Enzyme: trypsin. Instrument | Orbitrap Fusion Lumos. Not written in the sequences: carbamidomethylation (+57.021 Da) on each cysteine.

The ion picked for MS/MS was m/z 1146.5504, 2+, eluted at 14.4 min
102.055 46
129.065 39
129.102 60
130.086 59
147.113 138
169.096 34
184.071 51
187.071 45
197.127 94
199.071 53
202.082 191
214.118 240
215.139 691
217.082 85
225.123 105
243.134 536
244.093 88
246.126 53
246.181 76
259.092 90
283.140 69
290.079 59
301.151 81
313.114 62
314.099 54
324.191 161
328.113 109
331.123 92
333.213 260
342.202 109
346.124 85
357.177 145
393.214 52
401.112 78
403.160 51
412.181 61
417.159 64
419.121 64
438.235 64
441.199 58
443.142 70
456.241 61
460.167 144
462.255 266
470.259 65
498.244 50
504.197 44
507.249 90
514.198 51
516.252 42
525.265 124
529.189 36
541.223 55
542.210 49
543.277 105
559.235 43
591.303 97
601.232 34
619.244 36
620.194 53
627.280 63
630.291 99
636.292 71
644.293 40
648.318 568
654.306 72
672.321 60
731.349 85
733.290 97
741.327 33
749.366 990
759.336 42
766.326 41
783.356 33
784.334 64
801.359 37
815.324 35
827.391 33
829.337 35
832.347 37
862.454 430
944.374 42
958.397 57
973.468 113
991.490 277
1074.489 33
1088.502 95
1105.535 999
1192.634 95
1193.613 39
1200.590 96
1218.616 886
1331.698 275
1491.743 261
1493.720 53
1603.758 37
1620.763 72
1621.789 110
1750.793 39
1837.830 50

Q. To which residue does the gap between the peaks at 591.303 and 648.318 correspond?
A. The step is 57.015; glycine (G) has residue mass 57.021 and matches it.

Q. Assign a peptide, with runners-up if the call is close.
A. EIVNSEECIINEITGEESVK
Confidence: almost certain, 99%
Next best: -

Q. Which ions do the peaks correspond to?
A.
- 1105.535: y10
- 749.366: y7
- 1218.616: y11
- 215.139: a2
- 648.318: y6
- 243.134: b2
- 862.454: y8
- 991.490: y9
- 1331.698: y12
- 462.255: y4
- 1491.743: y13
- 333.213: y3
- 214.118: internal-VN
- 202.082: internal-NS
- 324.191: b3-H2O
- 357.177: internal-INE
- 460.167: internal-NSEE
- 147.113: y1
- 525.265: b5-H2O
- 973.468: y9-H2O
- 342.202: b3
- 328.113: internal-SEE-H2O
- 543.277: b5
- 225.123: b2-H2O
- 591.303: y5
- 1088.502: y10-NH3
- 331.123: internal-NSE
- 259.092: internal-EE
- 244.093: internal-NE
- 217.082: internal-SE
- 346.124: internal-SEE
- 731.349: y7-H2O
- 301.151: internal-VNS
- 401.112: internal-EEC-H2O
- 246.181: y2
- 654.306: b6-H2O
- 1620.763: y14
- 283.140: internal-VNS-H2O
- 470.259: internal-IINE
- 419.121: internal-EEC
- 417.159: internal-TGEE
- 784.334: b7-NH3
- 438.235: b4-H2O
- 313.114: internal-NSE-H2O
- 456.241: b4
- 129.102: y1-H2O
- 672.321: b6
- 290.079: internal-EC
- 130.086: y1-NH3
- 199.071: internal-SE-H2O
- 184.071: internal-NS-H2O
- 102.055: a1
- 187.071: internal-GE
- 944.374: b8-NH3
- 1603.758: y14-NH3
- 801.359: b7
- 783.356: b7-H2O
- 1074.489: b9

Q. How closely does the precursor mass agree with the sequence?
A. The calculated m/z is 1146.5492, so the error is +1.0 ppm.

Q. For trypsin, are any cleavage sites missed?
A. No site was missed.